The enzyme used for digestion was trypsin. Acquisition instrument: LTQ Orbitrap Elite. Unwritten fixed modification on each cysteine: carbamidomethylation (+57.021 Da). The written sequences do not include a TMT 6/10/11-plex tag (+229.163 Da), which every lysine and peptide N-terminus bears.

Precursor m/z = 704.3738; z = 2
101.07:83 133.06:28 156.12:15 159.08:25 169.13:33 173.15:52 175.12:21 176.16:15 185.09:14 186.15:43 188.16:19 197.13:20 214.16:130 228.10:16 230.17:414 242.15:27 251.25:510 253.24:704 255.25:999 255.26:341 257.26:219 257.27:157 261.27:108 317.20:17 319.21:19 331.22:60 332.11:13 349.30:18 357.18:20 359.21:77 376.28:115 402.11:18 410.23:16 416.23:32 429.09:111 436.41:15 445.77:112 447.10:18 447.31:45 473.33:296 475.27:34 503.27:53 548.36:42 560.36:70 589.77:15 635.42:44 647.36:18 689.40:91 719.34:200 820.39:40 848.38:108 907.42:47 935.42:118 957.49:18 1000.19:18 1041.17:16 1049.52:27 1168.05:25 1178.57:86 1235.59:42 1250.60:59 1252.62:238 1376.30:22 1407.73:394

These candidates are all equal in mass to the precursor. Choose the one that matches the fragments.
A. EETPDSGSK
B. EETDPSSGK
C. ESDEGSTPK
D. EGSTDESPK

Choice D (EGSTDESPK). Matched b and y ions stand at 4 for A, 4 for B, 5 for C and 11 for D.

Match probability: 99%
Peak assignments: [(230.17, "tag ion"), (331.22, "a1"), (359.21, "b1"), (376.28, "y1"), (416.23, "b2"), (473.33, "y2"), (475.27, "a3"), (503.27, "b3"), (560.36, "y3"), (689.40, "y4"), (719.34, "b5"), (820.39, "a6"), (848.38, "b6"), (907.42, "a7"), (935.42, "b7"), (1049.52, "y8"), (1407.73, "prec")]